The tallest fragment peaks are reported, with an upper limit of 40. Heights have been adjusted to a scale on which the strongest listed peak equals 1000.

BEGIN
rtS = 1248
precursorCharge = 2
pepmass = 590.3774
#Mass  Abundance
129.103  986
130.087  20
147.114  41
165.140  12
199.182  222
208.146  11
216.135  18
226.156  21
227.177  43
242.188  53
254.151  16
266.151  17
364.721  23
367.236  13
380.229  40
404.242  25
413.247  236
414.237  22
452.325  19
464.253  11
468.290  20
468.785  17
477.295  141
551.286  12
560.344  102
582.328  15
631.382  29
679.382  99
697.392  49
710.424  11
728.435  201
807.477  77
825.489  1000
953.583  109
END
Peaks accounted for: 147.114 (y1); 560.344 (y5); 631.382 (y6); 728.435 (y7); 364.721 (y7^2); 825.489 (y8); 413.247 (y8^2); 953.583 (y9); 477.295 (y9^2); 227.177 (b2); 452.325 (b4); 129.103 (y1-18); 130.087 (y1-17); 710.424 (y7-18); 807.477 (y8-18); 404.242 (y8-18^2); 468.290 (y9-18^2); 468.785 (y9-17^2); 199.182 (a2); 216.135 (internal SK); 226.156 (internal KP); 242.188 (internal IK); 266.151 (internal PPA); 414.237 (internal PTSK); 464.253 (internal PPAPT); 551.286 (internal PPAPTS); 582.328 (internal PAPTSK)
First choice: LIKPPAPTSKK - confident
Mods: none; Matched intensity: 94%; Bond coverage: 6 of 10; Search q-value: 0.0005; Precursor neutral mass: 1178.740 Da

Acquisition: Digestion protease: trypsin. MS/MS on Orbitrap Exploris 480, fragmentation by HCD.